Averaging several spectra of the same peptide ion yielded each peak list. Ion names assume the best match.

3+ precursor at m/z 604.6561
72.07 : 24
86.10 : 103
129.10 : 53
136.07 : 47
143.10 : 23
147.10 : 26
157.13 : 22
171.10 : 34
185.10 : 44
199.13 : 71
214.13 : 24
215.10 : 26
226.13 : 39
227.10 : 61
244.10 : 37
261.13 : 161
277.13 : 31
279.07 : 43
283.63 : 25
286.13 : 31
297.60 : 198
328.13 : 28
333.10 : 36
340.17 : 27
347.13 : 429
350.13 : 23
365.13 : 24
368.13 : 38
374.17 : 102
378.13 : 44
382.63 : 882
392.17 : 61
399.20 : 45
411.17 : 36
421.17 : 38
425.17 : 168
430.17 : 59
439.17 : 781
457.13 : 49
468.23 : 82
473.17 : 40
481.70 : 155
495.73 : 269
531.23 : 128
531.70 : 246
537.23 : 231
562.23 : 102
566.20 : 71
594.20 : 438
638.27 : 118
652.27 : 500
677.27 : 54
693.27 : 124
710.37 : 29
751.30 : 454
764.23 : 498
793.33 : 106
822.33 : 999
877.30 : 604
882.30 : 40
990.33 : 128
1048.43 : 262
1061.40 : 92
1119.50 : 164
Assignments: 147.10 y1 | 261.13 y2 | 374.17 y3 | 537.23 y4 | 652.27 y5 | 751.30 y6 | 822.33 y7 | 468.23 y8(2+) | 1048.43 y9 | 1119.50 y10 | 793.33 y14(2+) | 227.10 b2 | 328.13 b3 | 457.13 b4 | 594.20 b5 | 297.60 b5(2+) | 693.27 b6 | 347.13 b6(2+) | 764.23 b7 | 382.63 b7(2+) | 877.30 b8 | 439.17 b8(2+) | 990.33 b9 | 1061.40 b10 | 531.70 b10(2+) | 638.27 b12(2+) | 129.10 y1-H2O | 244.10 y2-NH3 | 430.17 b8-H2O(2+) | 495.73 b9(2+) or y13(3+) | 72.07 immonium V | 86.10 immonium L/I | 136.07 immonium Y
Sequence: PETEHVALIAVDYLNK
ID confidence: very high, 99%
Competing matches: -
Molecular formula: C82H130N20O26
Explained intensity: 84%
Cleavages seen: 14 of 15

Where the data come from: Sample: Rattus norvegicus. The fragmentation method was CID. Fragment tolerance: 0.5 m/z.